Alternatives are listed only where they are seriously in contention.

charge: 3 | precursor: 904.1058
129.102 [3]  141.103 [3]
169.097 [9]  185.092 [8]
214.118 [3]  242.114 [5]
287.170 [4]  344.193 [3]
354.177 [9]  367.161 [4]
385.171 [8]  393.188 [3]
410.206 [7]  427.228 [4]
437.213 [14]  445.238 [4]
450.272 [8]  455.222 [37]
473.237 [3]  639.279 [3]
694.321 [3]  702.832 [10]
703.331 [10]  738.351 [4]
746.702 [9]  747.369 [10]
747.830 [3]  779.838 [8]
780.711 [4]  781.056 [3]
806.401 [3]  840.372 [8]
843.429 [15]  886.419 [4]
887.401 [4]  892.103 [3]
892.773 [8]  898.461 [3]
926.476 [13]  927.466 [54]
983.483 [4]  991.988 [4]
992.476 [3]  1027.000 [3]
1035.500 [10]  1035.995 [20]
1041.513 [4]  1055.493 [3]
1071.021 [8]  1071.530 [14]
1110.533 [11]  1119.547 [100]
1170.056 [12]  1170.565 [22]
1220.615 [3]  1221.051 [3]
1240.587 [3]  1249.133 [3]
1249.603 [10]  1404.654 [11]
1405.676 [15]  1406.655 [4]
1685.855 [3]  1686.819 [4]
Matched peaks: 926.48 -> y7 | 1041.51 -> y8 +D | 1170.57 -> y9 +E | 1404.65 -> y11 +PH | 702.83 -> y11^2+ | 738.35 -> y12^2+ +A | 1685.86 -> y14 +PL | 843.43 -> y14^2+ | 927.47 -> y16^2+ +PA | 991.99 -> y17^2+ +E | 1035.50 -> y18^2+ +S | 1071.02 -> y19^2+ +A | 1119.55 -> y20^2+ +P | 1170.06 -> y21^2+ +T | 1220.62 -> y22^2+ +T | 214.12 -> b3 +GGV | 473.24 -> b6 +GTT | 129.10 -> y1-H2O | 694.32 -> y11-NH3^2+ | 983.48 -> y17-NH3^2+ | 1027.00 -> y18-NH3^2+ | 1110.53 -> y20-H2O^2+ | 1240.59 -> y23-NH3^2+ | 354.18 -> b5-H2O | 455.22 -> b6-H2O | 445.24 -> a6 | 141.10 -> int PA-CO | 169.10 -> int PA | 385.17 -> int PASE | 450.27 -> int PAPLA | 703.33 -> y11^2+ isotope | 1036.00 -> y18^2+ isotope | 1071.53 -> y19^2+ isotope
Sequences that fit: {"GGVGTTPASEPAPLAPHEDHQQRETK": 0.90}
Modified residues: none; Formula: C114H180N36O41; Calculated monoisotopic mass: 2709.3107 Da; Explained intensity: 72%; Bonds covered: 14 of 25; Source protein: Calmin (CLMN, Q96JQ2); Position in protein: 803-828; Measured neutral mass: 2709.296 Da; Residues whose order the peaks leave open: G1-V3, P11-A12, P13-L14, P16-H17, H20-K26

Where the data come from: This sample is of Homo sapiens origin. Sample conditions: method: Q Exactive, LC-MS/MS. Protease: trypsin. MS2 fragmentation method: HCD.